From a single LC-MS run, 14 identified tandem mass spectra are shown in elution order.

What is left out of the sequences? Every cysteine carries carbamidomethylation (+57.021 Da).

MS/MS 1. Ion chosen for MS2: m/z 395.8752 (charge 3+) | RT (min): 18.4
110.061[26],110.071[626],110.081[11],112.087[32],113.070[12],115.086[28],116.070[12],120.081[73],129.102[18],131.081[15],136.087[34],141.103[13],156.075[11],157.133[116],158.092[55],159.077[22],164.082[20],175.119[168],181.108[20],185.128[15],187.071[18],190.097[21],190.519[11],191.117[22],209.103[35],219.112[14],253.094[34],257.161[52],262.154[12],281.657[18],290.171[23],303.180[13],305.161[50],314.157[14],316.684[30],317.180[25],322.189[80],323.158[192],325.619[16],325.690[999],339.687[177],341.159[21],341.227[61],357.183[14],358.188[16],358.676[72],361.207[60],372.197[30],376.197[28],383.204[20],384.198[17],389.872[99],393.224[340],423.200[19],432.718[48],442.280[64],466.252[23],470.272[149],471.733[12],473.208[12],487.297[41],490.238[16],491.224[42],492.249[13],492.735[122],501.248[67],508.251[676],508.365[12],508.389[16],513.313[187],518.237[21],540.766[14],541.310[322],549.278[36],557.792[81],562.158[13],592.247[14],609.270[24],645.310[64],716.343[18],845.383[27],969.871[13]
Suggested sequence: ALREAHDAFR - 99%
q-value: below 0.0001
Ion assignments:
508.251 y4
110.071 imm H
393.224 y3
541.310 b5
323.158 y5(2+)
513.313 a5
339.687 b6(2+)
175.119 y1
470.272 b4
492.735 y8-17(2+)
157.133 a2
389.872 prec-18(3+)
557.792 y9(2+)
322.189 y2
120.081 imm F
358.676 y6(2+)
501.248 y8(2+)
442.280 a4
645.310 y5
341.227 b3
158.092 y1-17
305.161 y2-17
432.718 b8(2+)
491.224 y4-17
549.278 y9-17(2+)
209.103 internal AH
253.094 internal HD
112.087 imm R-17
372.197 y9(3+)
376.197 y3-17
845.383 y7
159.077 internal DA-28
191.117 internal AF-28
181.108 internal AH-28
423.200 y7(2+)
716.343 y6
187.071 internal DA
490.238 y4-18
185.128 b2
314.157 y5-18(2+)
219.112 internal AF
492.249 y8-18(2+)
262.154 b5-18(2+)

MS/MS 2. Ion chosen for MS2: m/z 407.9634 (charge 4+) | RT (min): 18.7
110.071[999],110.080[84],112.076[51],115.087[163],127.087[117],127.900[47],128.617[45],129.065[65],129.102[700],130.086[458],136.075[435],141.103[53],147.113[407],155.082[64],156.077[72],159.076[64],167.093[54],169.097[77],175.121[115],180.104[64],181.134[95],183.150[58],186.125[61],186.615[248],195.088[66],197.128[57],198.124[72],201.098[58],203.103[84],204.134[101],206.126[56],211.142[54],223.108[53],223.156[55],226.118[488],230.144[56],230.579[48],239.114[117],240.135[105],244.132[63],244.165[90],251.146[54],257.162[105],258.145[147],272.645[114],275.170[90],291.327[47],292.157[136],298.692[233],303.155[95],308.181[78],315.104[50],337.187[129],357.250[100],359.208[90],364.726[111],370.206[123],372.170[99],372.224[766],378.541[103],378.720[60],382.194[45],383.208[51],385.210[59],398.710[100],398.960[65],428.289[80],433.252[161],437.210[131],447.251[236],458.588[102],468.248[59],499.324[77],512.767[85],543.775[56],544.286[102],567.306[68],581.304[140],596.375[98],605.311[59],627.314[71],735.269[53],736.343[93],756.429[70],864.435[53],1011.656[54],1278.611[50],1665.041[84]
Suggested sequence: SRKGDVLHMHYTGK - 99%
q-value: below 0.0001
Ion assignments:
110.071 imm H
129.102 y1-18
130.086 y1-17
136.075 imm Y
147.113 y1
447.251 b8(2+)
581.304 b10(2+)
437.210 y7(2+)
370.206 b7-17(2+)
272.645 b5(2+)
544.286 b5
204.134 y2
303.155 y5(2+)
736.343 y6
512.767 b9(2+)
756.429 b7
186.125 y2-18
378.720 b7(2+)
605.311 y5
385.210 internal GDVL
468.248 y4
206.126 b4-18(2+)
382.194 internal LHM
Probably mixed in: AKGPESGPAAPLK, 3+, precursor 408.23. Ions: b3 257.162, y3 357.250, y4 428.289, y5 499.324, y6 596.375

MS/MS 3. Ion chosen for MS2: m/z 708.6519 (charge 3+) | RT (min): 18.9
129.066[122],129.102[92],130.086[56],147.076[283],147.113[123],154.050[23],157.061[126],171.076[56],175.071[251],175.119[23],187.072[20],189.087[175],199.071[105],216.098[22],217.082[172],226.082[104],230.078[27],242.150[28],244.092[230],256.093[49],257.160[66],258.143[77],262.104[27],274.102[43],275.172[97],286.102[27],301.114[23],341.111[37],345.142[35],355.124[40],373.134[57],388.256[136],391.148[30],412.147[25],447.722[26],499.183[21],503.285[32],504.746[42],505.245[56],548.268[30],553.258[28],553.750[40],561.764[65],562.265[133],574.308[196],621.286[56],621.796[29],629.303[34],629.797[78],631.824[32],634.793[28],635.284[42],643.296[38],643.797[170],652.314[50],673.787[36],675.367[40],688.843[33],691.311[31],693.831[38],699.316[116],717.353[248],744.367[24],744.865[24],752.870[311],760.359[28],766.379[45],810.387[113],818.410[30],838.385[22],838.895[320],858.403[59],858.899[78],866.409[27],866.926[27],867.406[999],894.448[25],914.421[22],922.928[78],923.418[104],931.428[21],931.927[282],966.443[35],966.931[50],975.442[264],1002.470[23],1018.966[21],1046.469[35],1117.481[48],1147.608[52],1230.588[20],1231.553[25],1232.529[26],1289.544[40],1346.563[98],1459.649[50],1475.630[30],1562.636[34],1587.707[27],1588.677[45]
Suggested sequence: SSSEGGDAGNDTRNTTADLQK - 99%
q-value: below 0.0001
From protein: Hepatoma-derived growth factor-related protein 3 (Hdgfl3, Q9JMG7)
Position in protein: 177-197
Organism: Mus musculus
Ion assignments:
867.406 y17(2+)
838.895 y16(2+)
752.870 y14(2+)
147.076 a2
931.927 y18(2+)
975.442 y19(2+)
175.071 b2
717.353 y13(2+)
244.092 b3-18
574.308 y10(2+)
189.087 internal SE-28
217.082 internal SE
388.256 y3
157.061 b2-18
147.113 y1
129.066 internal AG
810.387 y15(2+)
199.071 internal SE-18
923.418 y18-17(2+)
275.172 y2
129.102 y1-18
922.928 y18-18(2+)
858.899 y17-17(2+)
258.143 y2-17
257.160 y2-18
858.403 y17-18(2+)
373.134 b4-18
130.086 y1-17
1147.608 y10
966.931 y19-17(2+)
256.093 internal SEG-18
274.102 internal SEG
675.367 y6
966.443 y19-18(2+)
688.843 y12(2+)
631.824 y11(2+)
503.285 y4
391.148 b4
242.150 internal LQ
262.104 b3
230.078 internal ND
744.865 y14-17(2+) M+1
744.367 y14-17(2+)
301.114 internal GGDA
216.098 internal NT
1018.966 y20(2+)
187.072 internal EG

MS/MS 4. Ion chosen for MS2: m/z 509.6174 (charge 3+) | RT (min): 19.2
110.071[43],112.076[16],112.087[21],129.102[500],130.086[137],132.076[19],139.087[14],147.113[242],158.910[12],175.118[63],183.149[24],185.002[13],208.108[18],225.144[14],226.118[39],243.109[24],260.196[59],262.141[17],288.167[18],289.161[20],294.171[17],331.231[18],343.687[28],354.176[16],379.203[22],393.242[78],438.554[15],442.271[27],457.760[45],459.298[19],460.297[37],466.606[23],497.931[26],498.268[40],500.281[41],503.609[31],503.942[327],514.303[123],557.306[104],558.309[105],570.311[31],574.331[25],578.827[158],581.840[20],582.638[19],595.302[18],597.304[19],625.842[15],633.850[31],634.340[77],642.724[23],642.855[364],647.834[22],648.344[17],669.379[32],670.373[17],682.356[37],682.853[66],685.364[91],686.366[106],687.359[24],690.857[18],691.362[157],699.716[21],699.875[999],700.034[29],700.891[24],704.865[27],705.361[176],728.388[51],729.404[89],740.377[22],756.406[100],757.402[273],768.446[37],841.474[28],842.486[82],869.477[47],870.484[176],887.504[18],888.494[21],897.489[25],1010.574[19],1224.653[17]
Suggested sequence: KNQELEVVRQQR - 99%
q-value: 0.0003
Ion assignments:
699.875 y11(2+)
642.855 y10(2+)
503.942 prec-17(3+)
578.827 y9(2+)
691.362 y11-17(2+)
514.303 y8(2+)
393.242 y6(2+)
634.340 y10-17(2+)
175.118 y1
457.760 y7(2+)
226.118 b2-17
768.446 y6-17
669.379 y5-17
633.850 y10-18(2+)
503.609 prec-18(3+)
570.311 y4-17
897.489 y7-17
243.109 internal NQ
112.087 imm R-17
1010.574 y8-17
1224.653 b10
294.171 y4(2+)
354.176 b3-17
Probably mixed in: RITADQALK, 2+, precursor 508.30. Ions: y1 147.113, y2 260.196, y3 331.231, b5 557.306, b6 685.364, b8 869.477

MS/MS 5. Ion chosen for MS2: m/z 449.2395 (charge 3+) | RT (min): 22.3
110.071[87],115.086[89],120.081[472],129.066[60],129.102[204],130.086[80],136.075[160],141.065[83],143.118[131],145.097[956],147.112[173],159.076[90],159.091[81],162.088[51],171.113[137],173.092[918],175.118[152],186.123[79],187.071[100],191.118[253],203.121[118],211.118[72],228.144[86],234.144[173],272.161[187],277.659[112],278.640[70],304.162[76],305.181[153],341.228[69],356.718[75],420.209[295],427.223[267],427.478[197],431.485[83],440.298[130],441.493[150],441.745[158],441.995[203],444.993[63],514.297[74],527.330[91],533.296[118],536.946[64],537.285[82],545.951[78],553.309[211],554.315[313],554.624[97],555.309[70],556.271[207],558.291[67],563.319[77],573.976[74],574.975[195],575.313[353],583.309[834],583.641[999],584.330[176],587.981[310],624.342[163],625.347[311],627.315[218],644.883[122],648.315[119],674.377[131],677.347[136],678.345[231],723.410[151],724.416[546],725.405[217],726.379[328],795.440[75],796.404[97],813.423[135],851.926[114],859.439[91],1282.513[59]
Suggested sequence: ARIVSGNDLDASK - 90%
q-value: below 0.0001
Ion assignments:
420.209 y4
129.102 y1-18
147.112 y1
234.144 y2
305.181 y3
813.423 b8
440.298 b4
648.315 y6
533.296 y5
527.330 b5
228.144 b2
130.086 y1-17
211.118 b2-17
341.228 b3

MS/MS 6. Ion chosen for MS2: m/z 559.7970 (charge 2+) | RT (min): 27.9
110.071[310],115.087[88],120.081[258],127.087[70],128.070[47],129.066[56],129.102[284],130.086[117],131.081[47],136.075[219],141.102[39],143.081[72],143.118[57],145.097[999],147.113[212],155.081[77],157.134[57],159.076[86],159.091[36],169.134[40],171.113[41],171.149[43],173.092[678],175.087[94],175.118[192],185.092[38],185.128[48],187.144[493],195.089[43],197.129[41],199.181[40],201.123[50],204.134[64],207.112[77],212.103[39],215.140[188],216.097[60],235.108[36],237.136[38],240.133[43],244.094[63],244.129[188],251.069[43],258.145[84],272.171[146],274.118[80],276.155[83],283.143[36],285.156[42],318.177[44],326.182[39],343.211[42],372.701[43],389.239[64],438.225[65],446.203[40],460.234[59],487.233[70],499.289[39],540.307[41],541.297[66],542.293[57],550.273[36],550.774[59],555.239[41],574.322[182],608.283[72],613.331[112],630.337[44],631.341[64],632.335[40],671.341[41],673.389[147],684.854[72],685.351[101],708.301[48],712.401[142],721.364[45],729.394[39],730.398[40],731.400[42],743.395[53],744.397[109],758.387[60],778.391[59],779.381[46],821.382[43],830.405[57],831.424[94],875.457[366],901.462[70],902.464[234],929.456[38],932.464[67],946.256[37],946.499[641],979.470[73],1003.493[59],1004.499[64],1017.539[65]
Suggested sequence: TAAINQMLEK - 99%
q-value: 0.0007
From protein: Isoform 4 of Dynein axonemal heavy chain 14 (DNAH14, Q0VDD8-4)
Position in protein: 2343-2352
Organism: Homo sapiens
Ion assignments:
145.097 a2
173.092 b2
946.499 y8
875.457 y7
129.102 y1-18
147.113 y1
244.129 b3
130.086 y1-17
258.145 y2-18
276.155 y2
155.081 b2-18
487.233 internal INQM
1017.539 y9
389.239 y3

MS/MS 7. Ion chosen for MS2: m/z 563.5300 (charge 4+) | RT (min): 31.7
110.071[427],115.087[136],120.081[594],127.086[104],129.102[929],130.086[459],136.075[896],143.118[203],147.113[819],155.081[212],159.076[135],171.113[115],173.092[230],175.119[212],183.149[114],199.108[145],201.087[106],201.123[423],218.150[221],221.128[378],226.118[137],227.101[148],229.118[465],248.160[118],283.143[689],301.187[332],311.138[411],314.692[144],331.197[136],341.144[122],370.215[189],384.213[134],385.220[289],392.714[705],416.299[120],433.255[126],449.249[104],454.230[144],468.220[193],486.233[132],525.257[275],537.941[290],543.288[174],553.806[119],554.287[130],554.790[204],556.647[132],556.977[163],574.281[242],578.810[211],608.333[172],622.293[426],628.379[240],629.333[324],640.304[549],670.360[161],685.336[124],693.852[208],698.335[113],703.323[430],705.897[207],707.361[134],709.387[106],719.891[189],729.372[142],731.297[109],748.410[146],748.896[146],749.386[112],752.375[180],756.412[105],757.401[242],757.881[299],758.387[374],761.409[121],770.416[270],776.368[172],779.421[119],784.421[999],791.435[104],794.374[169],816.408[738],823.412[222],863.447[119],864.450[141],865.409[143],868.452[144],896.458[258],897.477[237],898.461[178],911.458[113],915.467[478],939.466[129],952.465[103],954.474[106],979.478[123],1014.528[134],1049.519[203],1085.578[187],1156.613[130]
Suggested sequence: EAREPGPGAETAAVPRWEEAK - 99%
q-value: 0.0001
From protein: Cytosolic 5'-nucleotidase 1A (Nt5c1a, A3KFX0)
Position in protein: 8-28
Organism: Mus musculus
Ion assignments:
129.102 y1-18
147.113 y1
283.143 b5-18(2+)
640.304 b6
915.467 y7
130.086 y1-17
622.293 b6-18
201.123 y2-17
758.387 y14(2+) M+1
629.333 y11(2+)
757.881 y14(2+)
537.941 y15(3+)
173.092 a2
218.150 y2
578.810 y10(2+)
693.852 y12(2+)
468.220 b4-18
1085.578 y9
543.288 y9(2+)
776.368 b8-18
794.374 b8
865.409 b9
729.372 y13(2+)
226.118 internal PGA
1014.528 y8
486.233 b4
1156.613 y10
939.466 y18-17(2+)
685.336 y12-17(2+)
201.087 b2

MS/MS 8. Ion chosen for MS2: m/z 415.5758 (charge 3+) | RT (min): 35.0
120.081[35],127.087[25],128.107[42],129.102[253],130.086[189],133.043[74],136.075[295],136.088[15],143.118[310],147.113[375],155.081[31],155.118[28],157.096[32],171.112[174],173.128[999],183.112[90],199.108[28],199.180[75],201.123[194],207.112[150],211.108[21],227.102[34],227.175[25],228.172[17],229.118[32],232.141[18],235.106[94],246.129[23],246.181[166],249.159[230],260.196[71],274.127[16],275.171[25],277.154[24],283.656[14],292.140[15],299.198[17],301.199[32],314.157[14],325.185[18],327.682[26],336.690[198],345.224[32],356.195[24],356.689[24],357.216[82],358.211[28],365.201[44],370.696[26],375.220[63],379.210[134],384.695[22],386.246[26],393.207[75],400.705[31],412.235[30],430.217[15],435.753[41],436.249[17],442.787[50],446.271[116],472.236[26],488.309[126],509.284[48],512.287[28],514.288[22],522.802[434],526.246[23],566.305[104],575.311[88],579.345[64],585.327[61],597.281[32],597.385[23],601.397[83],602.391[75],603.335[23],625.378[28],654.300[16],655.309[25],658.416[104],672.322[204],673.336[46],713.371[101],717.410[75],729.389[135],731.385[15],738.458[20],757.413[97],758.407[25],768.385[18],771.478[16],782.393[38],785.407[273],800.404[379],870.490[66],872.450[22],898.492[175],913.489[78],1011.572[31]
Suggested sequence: SLCLRQNLIK - 99%
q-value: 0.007
From protein: Protein phosphatase 1 regulatory subunit 7 (Ppp1r7, Q3UM45)
Position in protein: 103-112
Organism: Mus musculus
Ion assignments:
173.128 a2
522.802 y8(2+)
147.113 y1
129.102 y1-18
201.123 b2
130.086 y1-17
183.112 b2-18
133.043 imm C(cam)
260.196 y2
579.345 y9(2+)
442.787 y7(2+)
386.246 y6(2+)
370.696 b6-18(2+)
758.407 b6
356.195 internal QNL
514.288 y8-17(2+)
872.450 b7
771.478 y6
Probably mixed in: VAYISFGPHAGK, 3+, precursor 416.22. Ions: b2 171.112, y3 275.171, y5 509.284, y6 566.305, y7 713.371, y8 800.404, y9 913.489

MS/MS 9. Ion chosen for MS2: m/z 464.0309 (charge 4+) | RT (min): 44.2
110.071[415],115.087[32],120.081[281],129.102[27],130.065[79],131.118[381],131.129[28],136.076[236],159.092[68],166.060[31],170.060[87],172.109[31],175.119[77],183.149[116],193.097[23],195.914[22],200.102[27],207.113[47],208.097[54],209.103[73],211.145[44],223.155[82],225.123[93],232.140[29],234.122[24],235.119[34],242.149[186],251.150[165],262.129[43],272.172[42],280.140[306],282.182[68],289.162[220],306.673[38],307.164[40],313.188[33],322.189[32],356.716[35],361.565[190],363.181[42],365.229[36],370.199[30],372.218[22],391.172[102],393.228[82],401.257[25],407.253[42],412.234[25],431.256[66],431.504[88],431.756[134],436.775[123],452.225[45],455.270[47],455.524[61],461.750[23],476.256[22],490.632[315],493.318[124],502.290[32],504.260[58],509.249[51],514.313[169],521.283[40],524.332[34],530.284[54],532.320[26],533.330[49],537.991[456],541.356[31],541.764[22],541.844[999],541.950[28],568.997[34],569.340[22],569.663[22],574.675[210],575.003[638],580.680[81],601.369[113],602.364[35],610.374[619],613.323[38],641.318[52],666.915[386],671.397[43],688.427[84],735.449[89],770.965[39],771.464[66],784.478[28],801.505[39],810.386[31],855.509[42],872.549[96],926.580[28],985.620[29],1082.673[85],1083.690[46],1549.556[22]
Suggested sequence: LQAAHLHPIAIFIRPR - 99%
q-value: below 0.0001
Ion assignments:
541.844 y9(2+)
610.374 y10(2+)
537.991 y14(3+)
110.071 imm H
666.915 y11(2+)
490.632 y12(3+)
280.140 internal AAH
120.081 imm F
361.565 y9(3+)
242.149 b2
514.313 y13(3+)
251.150 internal HL
493.318 y8(2+)
436.775 y7(2+)
183.149 internal PI-28
872.549 y7
225.123 b2-17
735.449 y12(2+)
1082.673 y9
688.427 y5
223.155 internal HL-28
580.680 y15(3+)
175.119 y1
209.103 internal AH
282.182 internal PIA
771.464 y13(2+) M+1
504.260 b5-17
533.330 y9-17(2+)
211.145 internal PI
671.397 y5-17
855.509 y7-17
272.172 y2
407.253 y10(3+)
521.283 b5
770.965 y13(2+)
801.505 y6
235.119 internal HP
524.332 y4-17
313.188 b3
322.189 internal AHL
541.356 y4
172.109 internal QA-28
985.620 y8
784.478 y6-17
200.102 internal QA
401.257 y6(2+)

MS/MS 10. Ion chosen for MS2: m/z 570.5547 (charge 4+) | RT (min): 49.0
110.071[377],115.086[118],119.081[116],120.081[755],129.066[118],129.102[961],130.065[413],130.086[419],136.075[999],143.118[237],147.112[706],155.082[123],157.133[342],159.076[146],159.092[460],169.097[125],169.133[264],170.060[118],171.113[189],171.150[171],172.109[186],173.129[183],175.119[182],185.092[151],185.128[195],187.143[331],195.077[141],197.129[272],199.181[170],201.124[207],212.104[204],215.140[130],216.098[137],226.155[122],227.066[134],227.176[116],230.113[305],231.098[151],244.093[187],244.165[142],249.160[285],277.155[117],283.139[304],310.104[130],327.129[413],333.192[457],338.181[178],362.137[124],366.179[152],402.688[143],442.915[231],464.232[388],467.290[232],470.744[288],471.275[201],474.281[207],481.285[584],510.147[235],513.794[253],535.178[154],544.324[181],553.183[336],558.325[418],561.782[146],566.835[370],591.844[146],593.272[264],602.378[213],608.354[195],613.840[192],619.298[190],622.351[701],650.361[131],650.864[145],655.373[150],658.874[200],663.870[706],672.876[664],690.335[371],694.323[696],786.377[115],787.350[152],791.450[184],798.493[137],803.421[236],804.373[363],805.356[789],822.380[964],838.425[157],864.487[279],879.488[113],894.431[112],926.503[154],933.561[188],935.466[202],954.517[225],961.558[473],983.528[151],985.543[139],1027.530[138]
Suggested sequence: VRFAKPVYPGQTLQTEMWK - 99%
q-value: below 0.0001
From protein: Peroxisomal multifunctional enzyme type 2 (Hsd17b4, P51660)
Position in protein: 560-578
Organism: Mus musculus
Ion assignments:
136.075 imm Y
822.380 y6
129.102 y1-18
805.356 y6-17
120.081 b2-17(2+)
147.112 y1
663.870 b12-18(2+)
622.351 b11(2+)
694.323 y5
672.876 b12(2+)
481.285 b8(2+)
961.558 b8
159.092 imm W
333.192 y2
130.086 y1-17
558.325 b10(2+)
464.232 y3
804.373 y6-18
187.143 internal TL-28
230.113 internal QT
283.139 internal PGQ
197.129 internal PV
593.272 y4
169.133 internal PV-28
602.378 b5
474.281 b4
212.104 internal QT-18
935.466 y7
613.840 b11-17(2+)
933.561 a8
231.098 internal TE
402.688 y6-18(2+)
798.493 b7
215.140 internal TL
362.137 internal TEM
155.082 internal PG
226.155 internal KP

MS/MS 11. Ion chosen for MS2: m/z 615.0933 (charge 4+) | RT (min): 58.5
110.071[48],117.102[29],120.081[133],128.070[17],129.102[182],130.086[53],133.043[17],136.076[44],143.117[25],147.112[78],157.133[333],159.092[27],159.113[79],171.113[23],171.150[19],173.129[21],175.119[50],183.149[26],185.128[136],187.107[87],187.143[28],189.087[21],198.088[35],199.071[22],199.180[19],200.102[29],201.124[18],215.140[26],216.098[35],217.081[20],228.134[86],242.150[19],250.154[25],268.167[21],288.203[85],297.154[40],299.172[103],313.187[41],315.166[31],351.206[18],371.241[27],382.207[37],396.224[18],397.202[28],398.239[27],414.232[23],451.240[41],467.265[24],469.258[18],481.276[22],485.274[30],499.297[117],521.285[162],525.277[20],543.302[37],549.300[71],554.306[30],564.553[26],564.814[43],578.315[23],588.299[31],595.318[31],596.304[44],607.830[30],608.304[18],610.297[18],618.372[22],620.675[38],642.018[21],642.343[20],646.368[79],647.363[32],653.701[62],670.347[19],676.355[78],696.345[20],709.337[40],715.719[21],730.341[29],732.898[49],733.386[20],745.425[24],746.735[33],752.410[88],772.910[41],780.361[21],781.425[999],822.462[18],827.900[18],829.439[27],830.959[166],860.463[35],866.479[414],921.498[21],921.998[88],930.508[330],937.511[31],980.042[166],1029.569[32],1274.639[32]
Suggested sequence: ALQSVVQAVPLHELREQAAELR - 99%
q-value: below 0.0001
From protein: 26S proteasome non-ATPase regulatory subunit 5 (Psmd5, Q8BJY1)
Position in protein: 24-45
Organism: Mus musculus
Ion assignments:
781.425 y13(2+)
866.479 y15(2+)
157.133 a2
930.508 y16(2+)
980.042 y17(2+)
830.959 y14(2+)
521.285 y13(3+)
185.128 b2
299.172 internal VQA
921.998 y16-17(2+)
187.107 internal SV
228.134 internal VQ
288.203 y2
159.113 internal SV-28
676.355 y11(2+)
653.701 y17(3+)
175.119 y1
732.898 y12(2+)
110.071 imm H
313.187 b3
772.910 y13-17(2+)
451.240 y11(3+)
297.154 internal QSV-18
620.675 y16(3+)
382.207 b4-18
543.302 y9(2+)
216.098 internal QS
198.088 internal QS-18
1029.569 y18(2+)
315.166 internal QSV
554.306 y14(3+)
607.830 y10(2+)
200.102 internal QA
398.239 internal VVQA
143.117 internal AV-28
171.113 internal AV
414.232 internal QSVV
481.276 b5-18
268.167 internal AVP
921.498 y16-18(2+)
670.347 y6-17
242.150 internal LQ
396.224 internal QAVP

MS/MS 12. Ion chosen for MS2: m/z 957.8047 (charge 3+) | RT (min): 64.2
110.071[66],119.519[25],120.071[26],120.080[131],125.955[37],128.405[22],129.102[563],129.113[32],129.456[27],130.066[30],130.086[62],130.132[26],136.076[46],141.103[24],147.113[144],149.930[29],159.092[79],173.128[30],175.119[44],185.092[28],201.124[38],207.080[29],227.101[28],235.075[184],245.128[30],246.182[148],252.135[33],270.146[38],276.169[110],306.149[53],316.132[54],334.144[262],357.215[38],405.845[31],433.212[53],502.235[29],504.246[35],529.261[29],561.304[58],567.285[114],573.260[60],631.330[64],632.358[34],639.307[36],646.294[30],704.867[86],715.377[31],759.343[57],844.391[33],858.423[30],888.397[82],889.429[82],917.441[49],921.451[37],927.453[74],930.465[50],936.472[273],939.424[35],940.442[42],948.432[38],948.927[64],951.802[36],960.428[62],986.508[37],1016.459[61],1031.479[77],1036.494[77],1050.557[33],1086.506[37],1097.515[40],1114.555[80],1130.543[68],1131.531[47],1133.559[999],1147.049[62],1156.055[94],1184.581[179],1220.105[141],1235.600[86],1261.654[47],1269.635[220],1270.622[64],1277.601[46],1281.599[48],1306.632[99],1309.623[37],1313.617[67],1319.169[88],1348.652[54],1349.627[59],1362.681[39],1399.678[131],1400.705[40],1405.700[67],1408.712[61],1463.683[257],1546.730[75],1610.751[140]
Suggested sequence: M[+15.9949]SVVAPVREEYADFKPFEQAWEVK - 99%
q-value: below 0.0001
From protein: Reticulon-4 (Rtn4, Q99P72)
Position in protein: 357-380
Organism: Mus musculus
Ion assignments:
1133.559 y9
129.102 y1-18
936.472 prec-64(3+)
334.144 b3
1463.683 b13
1269.635 y21(2+)
235.075 b2
1184.581 y19(2+)
246.182 y2
147.113 y1
1220.105 y20(2+)
1610.751 b14
120.080 imm F
1399.678 b13-64
567.285 y9(2+)
276.169 internal FK
1156.055 b20(2+)
1319.169 y22(2+)
704.867 y11(2+)
889.429 y7
1114.555 b10
159.092 imm W
1036.494 y8
1313.617 b22(2+)
631.330 y10(2+)
1147.049 b20-18(2+)
130.086 y1-17
1408.712 y11
561.304 y4
759.343 internal PFEQAW
316.132 b3-18
1348.652 b12
306.149 a3
433.212 b4
1261.654 y10
1277.601 b11
136.076 imm Y
1097.515 b10-17
1362.681 y23(2+)
357.215 y3-18
270.146 b3-64
1086.506 y17(2+)
951.802 prec-18(3+)
639.307 b11(2+)
504.246 b5
1050.557 b10-64
129.113 imm R
245.128 internal PF
207.080 a2

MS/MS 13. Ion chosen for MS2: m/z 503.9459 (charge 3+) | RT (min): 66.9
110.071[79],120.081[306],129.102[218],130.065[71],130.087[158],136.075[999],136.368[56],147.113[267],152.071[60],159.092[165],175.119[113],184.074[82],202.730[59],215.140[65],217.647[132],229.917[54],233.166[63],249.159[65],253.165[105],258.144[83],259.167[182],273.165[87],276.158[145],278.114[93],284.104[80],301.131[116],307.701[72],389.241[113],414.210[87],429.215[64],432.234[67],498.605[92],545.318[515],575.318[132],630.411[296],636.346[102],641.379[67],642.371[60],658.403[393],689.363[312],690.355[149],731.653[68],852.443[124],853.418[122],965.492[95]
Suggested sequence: LRFQLYNWLEK - 99%
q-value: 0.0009
Ion assignments:
136.075 imm Y
545.318 b4
658.403 b5
689.363 y5
120.081 imm F
630.411 a5
147.113 y1
129.102 y1-18
159.092 imm W
130.087 y1-17
690.355 y10-17(2+)
276.158 y2
575.318 y4
301.131 internal NW
389.241 y3
253.165 b2-17
278.114 internal YN
273.165 b4(2+)
258.144 y2-18
130.065 y2-17(2+)
432.234 internal RFQ
641.379 b5-17
429.215 internal WLE

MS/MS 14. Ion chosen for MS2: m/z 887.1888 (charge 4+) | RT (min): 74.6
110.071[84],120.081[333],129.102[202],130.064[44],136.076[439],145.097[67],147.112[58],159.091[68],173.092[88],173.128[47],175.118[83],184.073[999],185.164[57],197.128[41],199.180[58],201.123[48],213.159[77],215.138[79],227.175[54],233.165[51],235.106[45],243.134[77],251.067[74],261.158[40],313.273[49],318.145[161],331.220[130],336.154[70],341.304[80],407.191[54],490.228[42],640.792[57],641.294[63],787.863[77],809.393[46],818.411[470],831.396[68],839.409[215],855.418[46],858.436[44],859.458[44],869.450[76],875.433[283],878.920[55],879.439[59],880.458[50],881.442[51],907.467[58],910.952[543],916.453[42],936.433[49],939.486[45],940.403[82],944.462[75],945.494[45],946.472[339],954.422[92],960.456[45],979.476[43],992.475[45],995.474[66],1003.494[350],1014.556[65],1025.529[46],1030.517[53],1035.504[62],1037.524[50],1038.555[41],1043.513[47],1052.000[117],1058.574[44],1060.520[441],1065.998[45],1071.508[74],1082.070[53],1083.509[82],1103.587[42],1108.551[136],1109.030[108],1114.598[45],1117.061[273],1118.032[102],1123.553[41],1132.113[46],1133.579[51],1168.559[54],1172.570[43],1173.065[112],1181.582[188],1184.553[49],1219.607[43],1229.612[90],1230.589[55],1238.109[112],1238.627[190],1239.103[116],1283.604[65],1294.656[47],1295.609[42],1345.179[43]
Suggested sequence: ATYATSDFTLLELNNAANPAFNLFWAGWDRR - 99%
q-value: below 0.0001
From protein: Protease 1 (P15636)
Position in protein: 312-342
Organism: Achromobacter lyticus
Ion assignments:
910.952 y15(2+)
818.411 y13(2+)
1060.520 y18(2+)
136.076 imm Y
1003.494 y17(2+)
946.472 y7
120.081 imm F
875.433 y14(2+)
1117.061 y19(2+)
1181.582 y20(2+)
318.145 b3-18
1108.551 y19-17(2+)
331.220 y2
1052.000 y18-17(2+)
1173.065 y20-17(2+)
1238.109 y21(2+)
1229.612 y21-17(2+)
173.092 b2
175.118 y1
940.403 b9-18
215.138 internal TL
243.134 internal LE
1071.508 b10
336.154 b3
159.091 imm W
145.097 a2
199.180 internal LL-28
407.191 b4
227.175 internal LL
233.165 internal LF-28
1294.656 y22(2+)
809.393 y13-18(2+)
235.106 internal YA
1172.570 y20-18(2+)
1345.179 y23(2+)
490.228 b5-18
1295.609 b12-18
197.128 internal TL-18
261.158 internal LF

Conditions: The study's record names Homo sapiens and Mus musculus. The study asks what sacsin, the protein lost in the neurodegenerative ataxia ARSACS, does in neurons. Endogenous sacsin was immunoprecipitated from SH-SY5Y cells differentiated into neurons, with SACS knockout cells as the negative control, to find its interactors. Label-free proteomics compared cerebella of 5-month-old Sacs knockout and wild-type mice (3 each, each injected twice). Recorded for this sample: strain: C57BL/6; material: cerebellum; genotype: Sacs knockout; extract: whole tissue lysate (8 M urea); method: Orbitrap Exploris 480. The proteins underwent trypsin digestion. Which fragmentation method? HCD.